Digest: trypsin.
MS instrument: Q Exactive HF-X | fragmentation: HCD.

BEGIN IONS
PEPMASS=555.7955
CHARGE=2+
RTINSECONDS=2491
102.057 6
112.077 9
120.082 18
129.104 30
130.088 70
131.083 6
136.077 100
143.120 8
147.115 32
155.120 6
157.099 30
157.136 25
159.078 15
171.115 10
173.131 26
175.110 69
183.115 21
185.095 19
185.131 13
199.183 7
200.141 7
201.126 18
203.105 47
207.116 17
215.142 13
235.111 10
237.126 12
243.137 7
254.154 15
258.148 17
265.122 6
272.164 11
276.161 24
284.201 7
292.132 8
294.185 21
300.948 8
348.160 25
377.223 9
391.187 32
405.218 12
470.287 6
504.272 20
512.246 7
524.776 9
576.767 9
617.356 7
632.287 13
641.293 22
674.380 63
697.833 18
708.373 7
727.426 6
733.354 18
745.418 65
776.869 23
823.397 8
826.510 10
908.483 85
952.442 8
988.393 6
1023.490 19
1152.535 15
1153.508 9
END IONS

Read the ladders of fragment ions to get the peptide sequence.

The precursor is at m/z 555.7955, its charge is 2+, and its neutral mass is 1109.576 Da.

Start at 19.018 (water plus a proton) and follow the y series from the C-terminus:
y1 147.115: +128.097 = K
y2 276.161: +129.046 = E
y3 391.187: +115.026 = D
y4 504.272: +113.085 = L/I
y5 617.356: +113.084 = L/I
y6 674.380: +57.024 = G
y7 745.418: +71.038 = A
y8 908.483: +163.065 = Y
MH+ minus the last y ion: 202.10 = perhaps T + T

Combined: {202.10}YAGLLDEK. These steps give only the mass of each gap. L is written for L/I.

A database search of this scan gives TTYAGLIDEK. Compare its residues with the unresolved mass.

TT weighs 202.095, for the gap of 202.10.
Its calculated mass is 1109.560 Da, and the precursor gives 1109.576.

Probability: 0.99
Fragment assignments:
y1 147.115
y2 276.161
y3 391.187
y4 504.272
y5 617.356
y6 674.380
y7 745.418
y8 908.483
b2 203.105
y1-H2O 129.104
y1-NH3 130.088
y2-H2O 258.148
b2-H2O 185.095
b3-H2O 348.160
a2 175.110
internal-GL-CO 143.120
internal-GL 171.115
internal-YA-CO 207.116
internal-YA 235.111
internal-TY-CO 237.126
internal-TY 265.122
internal-GLI 284.201
internal-YAG 292.132
internal-YAGL 405.218
imm E 102.057
imm Y 136.077